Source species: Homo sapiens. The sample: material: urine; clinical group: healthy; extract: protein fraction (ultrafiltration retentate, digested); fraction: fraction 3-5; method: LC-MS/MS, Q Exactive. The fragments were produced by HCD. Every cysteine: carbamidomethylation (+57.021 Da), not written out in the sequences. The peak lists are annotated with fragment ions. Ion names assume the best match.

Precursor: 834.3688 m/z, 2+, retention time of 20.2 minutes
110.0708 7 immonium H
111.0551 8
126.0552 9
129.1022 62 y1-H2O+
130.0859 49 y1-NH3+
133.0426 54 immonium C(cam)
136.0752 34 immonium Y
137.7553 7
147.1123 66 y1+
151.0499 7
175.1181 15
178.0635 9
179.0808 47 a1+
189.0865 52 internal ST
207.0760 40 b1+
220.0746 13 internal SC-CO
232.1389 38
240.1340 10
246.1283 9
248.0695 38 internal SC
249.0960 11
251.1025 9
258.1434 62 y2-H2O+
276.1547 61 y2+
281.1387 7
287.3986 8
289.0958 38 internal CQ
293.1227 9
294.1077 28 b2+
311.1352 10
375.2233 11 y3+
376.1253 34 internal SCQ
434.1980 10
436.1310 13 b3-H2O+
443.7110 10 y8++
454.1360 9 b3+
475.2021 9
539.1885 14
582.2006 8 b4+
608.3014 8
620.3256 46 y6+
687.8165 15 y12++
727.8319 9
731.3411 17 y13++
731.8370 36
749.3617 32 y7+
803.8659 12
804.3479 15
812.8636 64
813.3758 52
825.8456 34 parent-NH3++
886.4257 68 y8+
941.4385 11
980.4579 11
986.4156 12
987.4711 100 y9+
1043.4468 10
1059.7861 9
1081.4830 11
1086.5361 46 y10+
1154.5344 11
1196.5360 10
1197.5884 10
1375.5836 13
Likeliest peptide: [Carbamyl]-YSCQVTHEGSTVEK
Confidence in the match: secure
PTMs: carbamylation on the N-terminus; Chemical formula: C68H106N20O27S; Theoretical neutral mass: 1666.7257 Da; Share of listed intensity explained: 69%; Bonds covered: 11 of 13; Precursor neutral mass: 1666.723 Da; Residues whose order the peaks leave open: G9-T11